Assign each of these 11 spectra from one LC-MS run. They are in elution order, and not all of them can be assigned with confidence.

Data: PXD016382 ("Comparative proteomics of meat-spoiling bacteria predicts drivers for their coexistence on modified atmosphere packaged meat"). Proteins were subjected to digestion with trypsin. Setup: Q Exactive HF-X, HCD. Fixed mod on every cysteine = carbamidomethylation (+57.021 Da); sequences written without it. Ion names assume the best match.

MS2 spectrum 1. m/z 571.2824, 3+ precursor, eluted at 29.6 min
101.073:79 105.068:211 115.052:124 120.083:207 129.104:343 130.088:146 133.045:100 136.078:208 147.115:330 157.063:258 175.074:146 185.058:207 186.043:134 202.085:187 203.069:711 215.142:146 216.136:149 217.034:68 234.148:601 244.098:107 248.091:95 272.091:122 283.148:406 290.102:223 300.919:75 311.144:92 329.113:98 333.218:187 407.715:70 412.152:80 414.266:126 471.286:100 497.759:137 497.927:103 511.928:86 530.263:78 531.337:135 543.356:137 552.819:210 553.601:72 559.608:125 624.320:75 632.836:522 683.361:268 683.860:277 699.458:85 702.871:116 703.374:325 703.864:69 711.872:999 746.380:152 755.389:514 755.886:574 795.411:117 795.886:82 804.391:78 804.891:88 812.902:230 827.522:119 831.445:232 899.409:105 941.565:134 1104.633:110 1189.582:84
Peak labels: 147.115: y(1); 234.148: y(2); 333.218: y(3); 543.356: y(5); 699.458: y(6); 827.522: y(7); 414.266: y(7)(2+); 941.565: y(8); 471.286: y(8)(2+); 1104.633: y(9); 552.819: y(9)(2+); 632.836: y(10)(2+); 683.361: y(11)(2+); 711.872: y(12)(2+); 755.389: y(13)(2+); 812.902: y(14)(2+); 203.069: b(2); 290.102: b(3); 129.104: y(1)-H2O; 130.088: y(1)-NH3; 216.136: y(2)-H2O; 215.142: y(4)-NH3(2+); 624.320: y(10)-NH3(2+); 702.871: y(12)-H2O(2+); 746.380: y(13)-H2O(2+); 804.391: y(14)-NH3(2+); 185.058: b(2)-H2O; 186.043: b(2)-NH3; 272.091: b(3)-H2O; 329.113: b(4)-H2O; 175.074: a(2); 101.073: imm Q; 133.045: imm C(cam); 136.078: imm Y; 683.860: y(11)(2+) iso1; 755.886: y(13)(2+) iso1; 804.891: y(14)-NH3(2+) iso1
Plausible peptides:
1. SN(+0.98)SGTCYNQRPIVSK (0.95)

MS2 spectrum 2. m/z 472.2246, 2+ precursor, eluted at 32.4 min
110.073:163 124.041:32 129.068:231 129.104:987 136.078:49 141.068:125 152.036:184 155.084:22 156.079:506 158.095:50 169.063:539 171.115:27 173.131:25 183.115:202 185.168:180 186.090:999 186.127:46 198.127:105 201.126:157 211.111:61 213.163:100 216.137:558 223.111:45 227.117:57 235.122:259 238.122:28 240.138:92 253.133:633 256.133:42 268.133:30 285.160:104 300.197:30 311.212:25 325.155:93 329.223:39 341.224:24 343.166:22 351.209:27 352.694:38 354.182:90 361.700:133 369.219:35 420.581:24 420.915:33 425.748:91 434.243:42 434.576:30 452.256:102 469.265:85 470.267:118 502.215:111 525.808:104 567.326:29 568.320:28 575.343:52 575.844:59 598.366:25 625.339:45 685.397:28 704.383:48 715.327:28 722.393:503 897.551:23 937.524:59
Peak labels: 156.079: y(1); 227.117: y(2); 502.215: y(5); 715.327: y(7); 343.166: b(3); 211.111: b(2)-H2O; 325.155: b(3)-H2O; 201.126: a(2); 110.073: imm H
Plausible peptides:
1. EVNVGSMAH (0.70)
2. another sequence or form (0.30)

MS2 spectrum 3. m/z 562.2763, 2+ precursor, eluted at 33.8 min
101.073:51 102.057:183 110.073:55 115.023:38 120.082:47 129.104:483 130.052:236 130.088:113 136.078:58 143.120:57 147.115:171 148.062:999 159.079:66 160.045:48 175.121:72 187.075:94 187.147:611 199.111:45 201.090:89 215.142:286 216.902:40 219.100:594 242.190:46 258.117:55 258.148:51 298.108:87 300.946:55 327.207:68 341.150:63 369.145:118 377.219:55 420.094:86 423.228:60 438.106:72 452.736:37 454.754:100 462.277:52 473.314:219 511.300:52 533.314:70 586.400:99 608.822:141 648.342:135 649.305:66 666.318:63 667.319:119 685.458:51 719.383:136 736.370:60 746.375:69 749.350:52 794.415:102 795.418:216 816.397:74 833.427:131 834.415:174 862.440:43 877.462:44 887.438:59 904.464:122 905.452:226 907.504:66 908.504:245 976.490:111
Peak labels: 148.062: y(1); 219.100: y(2); 462.277: b(4); 533.314: b(5); 648.342: b(6); 719.383: b(7); 834.415: b(8); 905.452: b(9); 976.490: b(10); 130.052: y(1)-H2O; 201.090: y(2)-H2O; 816.397: b(8)-H2O; 887.438: b(9)-H2O; 102.057: imm E; 136.078: imm Y
Plausible peptides:
1. KYGLADAN(+0.98)AAE (0.85)
2. KYGLADANAAE with an M+1 precursor (0.10)
Deamidation and a 13C precursor both add about 1 Da.

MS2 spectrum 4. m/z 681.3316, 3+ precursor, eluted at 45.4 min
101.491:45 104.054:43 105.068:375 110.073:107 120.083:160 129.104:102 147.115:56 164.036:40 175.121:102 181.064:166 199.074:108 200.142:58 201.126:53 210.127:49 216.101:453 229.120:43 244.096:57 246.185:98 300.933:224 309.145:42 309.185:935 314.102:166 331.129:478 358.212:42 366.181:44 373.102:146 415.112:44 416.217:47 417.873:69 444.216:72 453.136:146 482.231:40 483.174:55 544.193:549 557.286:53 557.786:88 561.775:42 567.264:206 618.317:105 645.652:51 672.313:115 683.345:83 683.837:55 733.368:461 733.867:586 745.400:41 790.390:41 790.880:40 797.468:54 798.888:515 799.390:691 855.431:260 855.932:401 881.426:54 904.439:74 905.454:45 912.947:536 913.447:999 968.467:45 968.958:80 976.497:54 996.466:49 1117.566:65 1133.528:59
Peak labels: 175.121: y(1); 561.775: y(9)(2+); 618.317: y(10)(2+); 733.368: y(12)(2+); 798.888: y(13)(2+); 855.431: y(14)(2+); 912.947: y(15)(2+); 216.101: b(2); 331.129: b(3); 444.216: b(4); 904.439: y(15)-NH3(2+); 968.467: y(16)-NH3(2+); 199.074: b(2)-NH3; 314.102: b(3)-NH3; 416.217: a(4); 104.054: imm M; 733.867: y(12)(2+) iso1; 799.390: y(13)(2+) iso1; 855.932: y(14)(2+) iso1; 913.447: y(15)(2+) iso1
Plausible peptides:
1. SQDLMTELNCSESTIRR with an M+2 precursor (0.90)

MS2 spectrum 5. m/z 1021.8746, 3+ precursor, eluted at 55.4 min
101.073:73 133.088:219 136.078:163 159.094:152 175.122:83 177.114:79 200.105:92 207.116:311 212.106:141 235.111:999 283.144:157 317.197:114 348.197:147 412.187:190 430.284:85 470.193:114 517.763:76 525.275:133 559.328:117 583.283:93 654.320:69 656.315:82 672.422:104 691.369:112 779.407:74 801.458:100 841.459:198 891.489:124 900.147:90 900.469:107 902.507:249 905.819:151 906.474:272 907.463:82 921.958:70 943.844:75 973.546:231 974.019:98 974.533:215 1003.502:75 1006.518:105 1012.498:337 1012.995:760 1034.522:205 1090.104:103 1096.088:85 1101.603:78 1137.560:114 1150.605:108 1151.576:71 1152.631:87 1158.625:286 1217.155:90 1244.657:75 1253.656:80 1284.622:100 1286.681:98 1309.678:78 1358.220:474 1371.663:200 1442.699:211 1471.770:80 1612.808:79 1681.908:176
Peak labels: 175.122: y(1); 317.197: y(3); 430.284: y(4); 559.328: y(5); 672.422: y(6); 801.458: y(7); 902.507: y(8); 973.546: y(9); 1101.603: y(10); 1158.625: y(11); 1286.681: y(12); 1471.770: y(15); 1681.908: y(17); 841.459: y(17)(2+); 974.019: y(19)(2+); 1096.088: y(21)(2+); 1152.631: y(22)(2+); 1217.155: y(23)(2+); 1309.678: y(25)(2+); 1358.220: y(26)(2+); 905.819: y(26)(3+); 235.111: b(2); 348.197: b(3); 1003.502: b(9); 1253.656: b(11); 691.369: b(12)(2+); 207.116: a(2); 200.105: int AQ; 212.106: int PN; 283.144: int PNA; 412.187: int PNAE; 525.275: int PNAEI; 656.315: int PNAEIM; 101.073: imm Q; 136.078: imm Y
Plausible peptides:
1. YALPNAEIMIHQPLGGAQGQATEIEIAAR with an M+1 precursor (0.99)

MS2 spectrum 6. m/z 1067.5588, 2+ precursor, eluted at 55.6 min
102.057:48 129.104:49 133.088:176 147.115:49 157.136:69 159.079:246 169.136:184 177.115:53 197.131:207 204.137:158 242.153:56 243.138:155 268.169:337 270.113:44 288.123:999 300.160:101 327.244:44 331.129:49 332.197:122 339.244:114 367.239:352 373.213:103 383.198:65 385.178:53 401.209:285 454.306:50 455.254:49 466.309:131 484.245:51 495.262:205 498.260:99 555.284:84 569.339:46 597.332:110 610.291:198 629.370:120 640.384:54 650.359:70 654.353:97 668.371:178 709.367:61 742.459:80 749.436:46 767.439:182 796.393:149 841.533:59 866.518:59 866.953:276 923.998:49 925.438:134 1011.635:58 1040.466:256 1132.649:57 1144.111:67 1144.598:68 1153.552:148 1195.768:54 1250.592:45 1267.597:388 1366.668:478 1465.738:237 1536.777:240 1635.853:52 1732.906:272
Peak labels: 147.115: y(1); 204.137: y(2); 332.197: y(3); 495.262: y(4); 610.291: y(5); 709.367: y(6); 796.393: y(7); 925.438: y(8); 1040.466: y(9); 1153.552: y(10); 1267.597: y(11); 1366.668: y(12); 1465.738: y(13); 1536.777: y(14); 1635.853: y(15); 1732.906: y(16); 866.953: y(16)(2+); 159.079: b(2); 288.123: b(3); 401.209: b(4); 498.260: b(5); 597.332: b(6); 668.371: b(7); 767.439: b(8); 129.104: y(1)-H2O; 270.113: b(3)-H2O; 383.198: b(4)-H2O; 650.359: b(7)-H2O; 749.436: b(8)-H2O; 373.213: a(4); 569.339: a(6); 169.136: int PV-CO; 197.131: int PV; 243.138: int EL; 268.169: int PVA; 300.160: int GEL; 367.239: int PVAV; 466.309: int PVAVV; 102.057: imm E
Plausible peptides:
1. TGELPVAVVNLDESVDYQGK with an M+1 precursor (0.99)

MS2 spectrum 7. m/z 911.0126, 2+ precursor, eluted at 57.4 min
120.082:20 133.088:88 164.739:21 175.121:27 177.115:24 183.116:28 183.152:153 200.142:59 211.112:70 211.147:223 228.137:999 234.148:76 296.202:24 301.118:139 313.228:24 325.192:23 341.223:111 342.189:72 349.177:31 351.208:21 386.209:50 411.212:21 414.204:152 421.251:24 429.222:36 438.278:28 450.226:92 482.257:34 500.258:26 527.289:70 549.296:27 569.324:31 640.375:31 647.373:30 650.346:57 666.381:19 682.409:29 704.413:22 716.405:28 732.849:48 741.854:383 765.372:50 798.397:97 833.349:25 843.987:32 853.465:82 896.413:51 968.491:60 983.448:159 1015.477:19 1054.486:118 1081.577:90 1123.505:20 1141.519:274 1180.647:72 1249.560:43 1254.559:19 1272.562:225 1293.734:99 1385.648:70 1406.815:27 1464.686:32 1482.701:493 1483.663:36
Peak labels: 175.121: y(1); 716.405: y(6); 853.465: y(7); 968.491: y(8); 1081.577: y(9); 1180.647: y(10); 1293.734: y(11); 647.373: y(11)(2+); 1406.815: y(12); 301.118: b(3); 414.204: b(4); 527.289: b(5); 640.375: b(6); 843.987: y(15)-H2O(2+); 386.209: a(4)
Plausible peptides:
1. DANLILVLDHGEIIER with an M+1 precursor (0.99)

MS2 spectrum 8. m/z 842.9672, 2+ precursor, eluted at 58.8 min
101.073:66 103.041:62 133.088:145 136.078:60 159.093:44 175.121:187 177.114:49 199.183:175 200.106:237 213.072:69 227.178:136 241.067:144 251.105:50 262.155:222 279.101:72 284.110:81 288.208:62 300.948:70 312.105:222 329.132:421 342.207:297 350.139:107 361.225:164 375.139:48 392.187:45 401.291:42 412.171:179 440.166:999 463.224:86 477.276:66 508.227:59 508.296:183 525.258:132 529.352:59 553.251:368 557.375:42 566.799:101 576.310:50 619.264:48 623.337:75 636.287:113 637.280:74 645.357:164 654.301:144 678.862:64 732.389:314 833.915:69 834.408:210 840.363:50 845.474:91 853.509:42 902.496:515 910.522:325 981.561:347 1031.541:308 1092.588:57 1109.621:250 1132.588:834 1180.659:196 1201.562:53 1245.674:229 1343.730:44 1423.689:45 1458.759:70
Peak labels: 175.121: y(1); 288.208: y(2); 401.291: y(3); 529.352: y(5); 910.522: y(9); 981.561: y(10); 1109.621: y(11); 1180.659: y(12); 1343.730: y(13); 1458.759: y(14); 227.178: b(2); 342.207: b(3); 576.310: b(5); 1092.588: y(11)-NH3; 199.183: a(2); 350.139: int DYA; 392.187: int LDY; 463.224: int LDYA; 101.073: imm Q; 136.078: imm Y
Plausible peptides:
1. LLDYAQAGD(-18.01)NIGALLR (0.85)
2. another sequence or form (0.15)

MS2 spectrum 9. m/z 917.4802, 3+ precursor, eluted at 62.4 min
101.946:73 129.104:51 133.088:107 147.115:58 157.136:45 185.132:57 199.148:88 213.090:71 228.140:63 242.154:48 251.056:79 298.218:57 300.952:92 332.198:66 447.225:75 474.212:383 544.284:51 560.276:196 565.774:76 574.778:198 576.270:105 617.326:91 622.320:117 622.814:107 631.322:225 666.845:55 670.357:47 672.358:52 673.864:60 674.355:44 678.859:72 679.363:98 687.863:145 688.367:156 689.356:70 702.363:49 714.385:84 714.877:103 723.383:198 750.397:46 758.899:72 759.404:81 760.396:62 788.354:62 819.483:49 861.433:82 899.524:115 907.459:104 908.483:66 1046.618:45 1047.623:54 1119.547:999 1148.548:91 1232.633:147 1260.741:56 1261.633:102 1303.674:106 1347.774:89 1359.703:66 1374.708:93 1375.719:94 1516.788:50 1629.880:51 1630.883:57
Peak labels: 147.115: y(1); 332.198: y(3); 447.225: y(4); 576.270: y(5); 689.356: y(6); 760.396: y(7); 907.459: y(8); 1119.547: y(10); 560.276: y(10)(2+); 1232.633: y(11); 1303.674: y(12); 861.433: b(8); 1148.548: b(11); 574.778: b(11)(2+); 1261.633: b(12); 631.322: b(12)(2+); 1374.708: b(13); 687.863: b(13)(2+); 723.383: b(14)(2+); 1516.788: b(15); 758.899: b(15)(2+); 1629.880: b(16); 129.104: y(1)-H2O; 565.774: b(11)-H2O(2+); 622.320: b(12)-H2O(2+); 622.814: b(12)-NH3(2+); 678.859: b(13)-H2O(2+); 157.136: int LA-CO; 185.132: int LA; 213.090: int PD; 298.218: int LLA; 544.284: int PDFAL; 679.363: b(13)-H2O(2+) iso1; 688.367: b(13)(2+) iso1; 759.404: b(15)(2+) iso1; 1375.719: b(13) iso1; 1630.883: b(16) iso1
Plausible peptides:
1. ESFRGQGVGTELLAALPDFALEDGQK with an M+2 precursor (0.99)

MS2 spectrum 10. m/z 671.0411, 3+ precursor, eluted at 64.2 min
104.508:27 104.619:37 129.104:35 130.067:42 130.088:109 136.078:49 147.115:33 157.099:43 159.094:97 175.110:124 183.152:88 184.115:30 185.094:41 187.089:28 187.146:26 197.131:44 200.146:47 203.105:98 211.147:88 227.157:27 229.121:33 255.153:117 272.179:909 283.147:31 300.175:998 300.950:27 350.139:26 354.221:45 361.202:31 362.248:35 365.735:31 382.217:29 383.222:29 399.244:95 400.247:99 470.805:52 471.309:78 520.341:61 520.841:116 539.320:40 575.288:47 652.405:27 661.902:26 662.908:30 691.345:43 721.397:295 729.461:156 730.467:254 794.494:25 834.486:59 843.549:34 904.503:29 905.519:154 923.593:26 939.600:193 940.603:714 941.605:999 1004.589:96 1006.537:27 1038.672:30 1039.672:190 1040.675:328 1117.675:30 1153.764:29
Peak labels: 147.115: y(1); 362.248: y(3); 721.397: y(6); 361.202: y(6)(2+); 834.486: y(7); 905.519: y(8); 1004.589: y(9); 1117.675: y(10); 904.503: y(16)(2+); 203.105: b(2); 129.104: y(1)-H2O; 130.088: y(1)-NH3; 185.094: b(2)-H2O; 175.110: a(2); 136.078: imm Y
Plausible peptides:
1. TTLDLADYLVAIPFDSKK with an M+1 precursor (0.90)

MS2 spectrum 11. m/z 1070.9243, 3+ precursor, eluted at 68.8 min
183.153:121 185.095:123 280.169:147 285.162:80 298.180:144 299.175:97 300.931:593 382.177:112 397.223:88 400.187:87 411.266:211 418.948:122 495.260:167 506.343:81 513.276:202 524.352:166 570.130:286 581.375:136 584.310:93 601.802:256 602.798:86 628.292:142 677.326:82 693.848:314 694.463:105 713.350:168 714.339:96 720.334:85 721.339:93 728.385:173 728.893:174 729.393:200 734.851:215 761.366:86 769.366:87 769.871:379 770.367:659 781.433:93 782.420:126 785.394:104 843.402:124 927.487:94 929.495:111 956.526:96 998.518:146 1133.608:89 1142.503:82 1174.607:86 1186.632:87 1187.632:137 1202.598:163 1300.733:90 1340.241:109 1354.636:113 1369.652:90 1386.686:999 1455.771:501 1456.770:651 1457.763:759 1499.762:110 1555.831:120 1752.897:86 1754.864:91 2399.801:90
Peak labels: 513.276: y(4); 843.402: y(7); 1202.598: y(10); 601.802: y(10)(2+); 1386.686: y(12); 693.848: y(12)(2+); 1499.762: y(13); 1186.632: b(13); 1369.652: y(12)-NH3; 400.187: b(5)-H2O; 584.310: b(7)-H2O; 713.350: b(8)-H2O; 927.487: b(10)-H2O; 998.518: b(11)-H2O; 280.169: int LPS-H2O; 298.180: int LPS; 411.266: int LPSI; 524.352: int PSILI; 1187.632: b(13) iso1
Plausible peptides:
1. SGATTLAELTALGLPSILIPSPYVTNDHQTK with an M+2 precursor (0.60)
2. another sequence or form (0.40)